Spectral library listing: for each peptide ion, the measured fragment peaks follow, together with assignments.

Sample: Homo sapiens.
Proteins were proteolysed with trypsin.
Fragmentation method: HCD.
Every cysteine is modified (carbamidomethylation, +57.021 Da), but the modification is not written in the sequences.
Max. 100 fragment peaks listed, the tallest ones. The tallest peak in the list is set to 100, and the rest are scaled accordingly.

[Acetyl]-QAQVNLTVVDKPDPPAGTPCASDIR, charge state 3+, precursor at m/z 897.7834
"1241.5887","100" "y_12"
"1112.0540","54" "y_21++"
"621.2982","52" "y_12++"
"998.4892","47" "y_19++"
"370.1710","46" "b_3"
"1161.5881","39" "y_22++"
"1453.6718","36" "y_14"
"288.2025","25" "y_2"
"1055.0298","24" "y_20++"
"818.3810","21" "y_7"
"1225.6189","21" "y_23++"
"947.9698","21" "y_18++"
"242.1124","20" "b_2"
"353.1441","19" "b_3-NH3"
"791.3839","17" "y_15++"
"224.1019","16" "b_2-H2O"
"207.0755","15"
"982.5206","14"
"1144.5388","14" "y_11"
"886.1137","13"
"892.1074","12" "precursor-NH3+++"
"259.1396","12"
"214.1173","12" "a_2"
"352.1599","11" "b_3-H2O"
"848.9016","10" "y_16++"
"225.0867","10" "b_2-NH3"
"1103.5503","10" "y_21-NH3++"
"696.3706","9" "b_6"
"469.2405","9" "b_4"
"1153.0753","9" "y_22-NH3++"
"755.3934","8"
"976.4516","8" "y_9"
"727.3340","8" "y_14++"
"335.1332","8"
"175.1182","8" "y_1"
"791.8741","8"
"196.1082","8"
"101.0706","7" "immonium Q"
"983.5118","7"
"891.7815","7" "precursor-H2O+++"
"583.2769","7" "b_5"
"143.0812","7" "a_1"
"244.1293","6" "int. DK"
"1081.5820","6"
"409.6927","6" "y_7++"
"179.0816","6"
"451.2250","6" "b_4-H2O"
"555.2762","6"
"1217.1078","6" "y_23-NH3++"
"197.0921","5"
"1696.7722","5"
"415.2140","5"
"1223.5626","5"
"200.1011","5" "int. AQ"
"126.0543","5"
"654.3407","5"
"679.3480","5"
"885.7751","5"
"342.1781","5" "a_3"
"228.1357","5" "int. QV"
"707.8541","5"
"200.1397","4" "int. QV-CO"
"1117.5377","4"
"889.4001","4"
"452.2117","4" "b_4-NH3"
"527.3202","4"
"879.9374","4"
"780.3884","4" "b_7-NH3"
"566.2504","4" "b_5-NH3"
"955.3908","4"
"919.4081","4"
"1450.7632","4" "b_13"
"1092.5569","4" "b_10-H2O"
"183.0751","4"
"1267.1112","4"
"1103.0496","4" "y_21-H2O++"
"456.2076","4" "int. DKPD"
"888.9171","3"
"1753.4811","3"
"762.3727","3"
"783.3942","3"
"428.2455","3"
"410.2415","3"
"1207.3423","3"
"173.1276","3"
"311.1332","3"
"938.9680","3" "y_18-H2O++"
"343.6274","3"
"490.5513","3"
"793.9043","3"
"889.9664","3"
"381.1806","3"
"182.6044","3"
"875.2191","3"
"301.1403","3"
"805.8576","3"
"1689.5057","3"
"116.8644","3"
"378.1172","3"
"315.6954","3"
Estimated probability: 99%

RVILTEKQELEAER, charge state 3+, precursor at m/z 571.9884
"129.1026","100"
"746.3713","52" "y_6"
"617.3251","44" "y_5"
"712.4367","43" "b_6"
"175.1202","41" "y_1"
"110.0719","30"
"840.5395","27" "b_7"
"874.4265","24" "y_7"
"504.2420","24" "y_4"
"684.4449","23" "a_6"
"729.4633","22"
"136.0758","22"
"375.1992","21" "y_3"
"101.0715","19" "immonium Q"
"484.7989","19" "b_8++"
"482.3463","17" "b_4"
"857.4058","17" "y_7-NH3"
"240.1340","16"
"583.3980","14" "b_5"
"147.1131","9"
"428.7116","9" "y_7-H2O++"
"102.0558","9" "immonium E"
"120.0811","8" "b_2-NH3++"
"130.0865","8"
"369.2610","8" "b_3"
"143.0819","7"
"473.2811","7"
"565.3810","7" "b_5-H2O"
"668.4075","6"
"401.8727","6"
"549.3097","6"
"210.0258","6"
"354.1656","6"
"676.3477","6"
"634.8474","6"
"475.7891","6" "b_8-H2O++"
"454.3509","6" "a_4"
"157.1341","6"
"1365.5991","5"
"243.1343","5" "int. EL"
"195.1135","5"
"728.3641","5" "y_6-H2O"
"1768.7346","5"
"789.3927","5"
"267.9970","5"
"113.0718","5"
"112.0875","5" "immonium R-NH3"
"378.5051","5"
"201.1228","4"
"338.9818","4"
"107.2496","4"
"467.7717","4"
"300.6731","4"
"539.3810","4"
"160.0425","4"
"177.7752","4"
"109.0760","4"
"178.0538","4"
"349.2301","4"
Estimated probability: 99%

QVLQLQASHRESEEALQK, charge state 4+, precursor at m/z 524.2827
"129.1031","100" "y_1-H2O"
"183.1139","96"
"449.2763","92"
"147.1136","82" "y_1"
"242.1512","77"
"693.3481","75" "y_12++ isotope"
"101.0719","73" "a_1"
"451.2690","68" "b_4-H2O"
"692.8478","62" "y_12++"
"130.0871","57" "y_1-NH3"
"515.7774","53"
"579.6306","49"
"200.1404","49" "a_2"
"258.1455","43" "y_2-NH3"
"185.1658","43"
"110.0722","43" "immonium H"
"457.7898","38"
"131.1187","37"
"182.1297","37"
"757.3790","35" "y_13++ isotope"
"657.3284","32" "y_11++"
"813.9216","32" "y_14++ isotope"
"210.1248","29" "b_2-H2O"
"275.1726","24" "y_2"
"748.3671","24" "y_13-NH3++"
"675.4056","24"
"680.3414","22"
"225.1243","22"
"257.1628","22" "y_2-H2O"
"323.2105","21" "b_3-H2O"
"756.8777","21" "y_13++"
"520.0296","21" "precursor-NH3++++"
"499.2416","20"
"813.4218","20" "y_14++"
"675.8138","20"
"443.2769","20"
"579.2985","19"
"129.0667","19"
"564.3529","19" "b_5-H2O"
"197.1296","19"
"240.1359","18"
"679.8402","17"
"261.0918","17"
"213.1607","17"
"613.8139","16" "y_10++"
"740.3643","16"
"228.1351","15" "b_2"
"542.9509","15"
"459.2961","15" "y_4"
"324.1894","14" "b_3-NH3"
"340.2361","14"
"675.3095","14"
"619.7966","14"
"573.9553","13"
"845.4252","13" "b_15-NH3++"
"102.0560","13" "immonium E"
"211.1087","12" "b_2-NH3"
"201.1244","12"
"684.3322","12" "y_12-NH3++"
"755.4092","12"
"155.1187","12"
"116.9836","12"
"388.2568","12" "y_3"
"214.1557","12"
"353.1834","12"
"611.6534","11"
"623.3337","11"
"834.4191","11"
"869.4337","10"
"554.7403","10"
"809.9069","10" "b_14-NH3++"
"469.2801","10" "b_4"
"463.7007","10"
"498.9165","10"
"226.1398","10"
"138.0923","10" "y_2++"
"515.5259","10"
"486.7853","10"
"234.1470","10"
"531.2723","10"
"796.3964","10"
"256.1474","10"
"297.1303","10"
"217.1382","10"
"656.3492","9"
"141.1030","9"
"246.1576","9"
"997.4374","9"
"640.2991","9"
"518.9511","9"
"155.0825","9"
"611.3122","9"
"120.0817","9"
"563.6201","8"
"540.2731","8"
"639.7928","8"
"341.2264","8"
"499.7220","8"
"127.0875","8"
"587.3007","8"
Estimated probability: 99%